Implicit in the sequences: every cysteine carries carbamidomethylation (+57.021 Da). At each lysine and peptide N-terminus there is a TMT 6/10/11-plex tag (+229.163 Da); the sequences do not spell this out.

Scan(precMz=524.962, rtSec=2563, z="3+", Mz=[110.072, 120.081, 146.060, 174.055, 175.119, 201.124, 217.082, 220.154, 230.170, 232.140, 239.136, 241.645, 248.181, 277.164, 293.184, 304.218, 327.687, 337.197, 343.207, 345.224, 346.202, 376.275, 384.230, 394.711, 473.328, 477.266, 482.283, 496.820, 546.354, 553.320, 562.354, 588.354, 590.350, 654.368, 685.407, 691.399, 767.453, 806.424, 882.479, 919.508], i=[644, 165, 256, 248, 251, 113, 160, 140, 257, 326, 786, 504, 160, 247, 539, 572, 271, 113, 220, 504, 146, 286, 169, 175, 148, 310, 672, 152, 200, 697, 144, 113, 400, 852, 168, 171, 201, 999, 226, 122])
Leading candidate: GW[Trp->Kynurenin]ITDLTAHLGR
Match probability: 90%
Calculated mass: 1571.8623 Da | Share of listed intensity explained: 63% | Cleavages seen: 10 of 11 | Measured neutral mass: 1571.864 Da
Assigned peaks: 110.072 -> imm H, 175.119 -> y1, 217.082 -> int. TD, 230.170 -> intact tag, 232.140 -> y2, 241.645 -> y4^2+, 277.164 -> y5^2+, 327.687 -> y6^2+, 345.224 -> y3, 384.230 -> y7^2+, 477.266 -> b2, 482.283 -> y4, 553.320 -> y5, 562.354 -> a3, 590.350 -> b3, 654.368 -> y6, 691.399 -> b4, 767.453 -> y7, 806.424 -> b5, 882.479 -> y8, 919.508 -> b6

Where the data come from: Sampled organism(s): Oceanidesulfovibrio marinus. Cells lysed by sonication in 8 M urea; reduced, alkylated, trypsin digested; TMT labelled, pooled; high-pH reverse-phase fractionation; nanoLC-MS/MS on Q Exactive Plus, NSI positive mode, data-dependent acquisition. Experimental condition: run type: fraction series; strain: CS1; material: cells. Enzymatic digestion was performed using trypsin. Fragmentation was carried out by HCD, with Q Exactive Plus as the instrument.